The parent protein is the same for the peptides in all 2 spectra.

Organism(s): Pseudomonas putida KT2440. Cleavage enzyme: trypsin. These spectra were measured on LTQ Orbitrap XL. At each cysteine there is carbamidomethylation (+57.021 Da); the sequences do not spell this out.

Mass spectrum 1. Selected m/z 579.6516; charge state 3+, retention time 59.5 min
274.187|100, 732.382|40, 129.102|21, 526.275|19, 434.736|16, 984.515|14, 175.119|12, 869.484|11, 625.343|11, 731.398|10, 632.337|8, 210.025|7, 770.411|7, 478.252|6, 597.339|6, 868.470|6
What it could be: {"LRDSQLGVDKVHDVR": 0.99}
Labelled peaks:
274.187|100 (y2), 732.382|40 (b13^2+), 129.102|21 (none), 526.275|19 (y4), 434.736|16 (y7^2+), 984.515|14 (b9), 175.119|12 (y1), 869.484|11 (b8), 625.343|11 (y5), 731.398|10 (none), 632.337|8 (none), 210.025|7 (none), 770.411|7 (b7), 478.252|6 (none), 597.339|6 (b11-H2O^2+), 868.470|6 (y7)

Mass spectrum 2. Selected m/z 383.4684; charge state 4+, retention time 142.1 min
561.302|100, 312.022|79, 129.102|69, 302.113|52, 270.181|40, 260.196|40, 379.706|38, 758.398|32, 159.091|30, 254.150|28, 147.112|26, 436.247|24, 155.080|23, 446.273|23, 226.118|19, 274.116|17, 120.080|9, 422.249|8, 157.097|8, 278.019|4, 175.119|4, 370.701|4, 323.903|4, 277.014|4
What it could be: {"KKPSTSELVDWLK": 0.99}
Labelled peaks:
561.302|100 (y4), 312.022|79 (none), 129.102|69 (b2^2+), 302.113|52 (internal DW), 270.181|40 (none), 260.196|40 (y2), 379.706|38 (b7^2+), 758.398|32 (b7), 159.091|30 (immonium W), 254.150|28 (none), 147.112|26 (y1), 436.247|24 (b8^2+), 155.080|23 (none), 446.273|23 (y3), 226.118|19 (none), 274.116|17 (internal DW-CO), 120.080|9 (none), 422.249|8 (none), 157.097|8 (none), 278.019|4 (none), 175.119|4 (none), 370.701|4 (b7-H2O^2+), 323.903|4 (none), 277.014|4 (none)

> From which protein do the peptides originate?
ATPase, AAA family (PP_4573, Q88E93).

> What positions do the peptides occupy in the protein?
LRDSQLGVDKVHDVR (78-92), KKPSTSELVDWLK (219-231).

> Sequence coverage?
Coverage = 28/281 residues = 10%.